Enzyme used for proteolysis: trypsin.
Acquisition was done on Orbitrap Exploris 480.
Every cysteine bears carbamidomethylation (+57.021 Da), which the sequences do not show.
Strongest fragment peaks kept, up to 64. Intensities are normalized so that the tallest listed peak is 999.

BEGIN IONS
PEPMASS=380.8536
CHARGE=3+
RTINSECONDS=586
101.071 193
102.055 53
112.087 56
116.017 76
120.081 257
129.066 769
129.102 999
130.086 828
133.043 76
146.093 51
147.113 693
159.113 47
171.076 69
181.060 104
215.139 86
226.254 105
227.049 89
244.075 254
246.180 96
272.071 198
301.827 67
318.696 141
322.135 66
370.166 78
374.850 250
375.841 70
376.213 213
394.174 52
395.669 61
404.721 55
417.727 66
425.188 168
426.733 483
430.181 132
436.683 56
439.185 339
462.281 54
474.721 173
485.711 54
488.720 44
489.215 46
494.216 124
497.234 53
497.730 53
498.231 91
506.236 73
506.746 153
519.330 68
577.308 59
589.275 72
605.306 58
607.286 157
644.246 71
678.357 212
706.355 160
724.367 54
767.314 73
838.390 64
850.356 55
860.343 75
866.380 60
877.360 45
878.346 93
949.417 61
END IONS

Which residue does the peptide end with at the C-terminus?
K (lysine).

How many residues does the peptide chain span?
Residues: 9.

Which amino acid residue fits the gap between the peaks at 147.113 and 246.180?
Gap 99.067: valine (V), residue mass 99.068.

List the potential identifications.
QCTDRFSVK
Estimated probability: 99%

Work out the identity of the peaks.
a1 = 101.071, Imm-R-NH3 = 112.087, Imm-F = 120.081, y1-H2O = 129.102, y1-NH3 = 130.086, Imm-C(cam) = 133.043, y1 = 147.113, y2 = 246.180, b2-NH3 = 272.071, y5^2 = 318.696, b5-H2O^2 = 322.135, p-H2O^3 = 374.850, y6^2 = 376.213, b6-H2O^2 = 395.669, y7-H2O^2 = 417.727, y7^2 = 426.733, b7-H2O^2 = 439.185, b8-H2O^2 = 488.720, b8-NH3^2 = 489.215, b8^2 = 497.730, y8-NH3^2 = 498.231, internal DRFS = 506.236, y8^2 = 506.746, b5-NH3 = 644.246, b7-H2O = 877.360, b7-NH3 = 878.346

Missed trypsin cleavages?
1 left uncut: after R5.

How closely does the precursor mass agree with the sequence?
The deviation from the calculated m/z of 380.8537 is -0.3 ppm.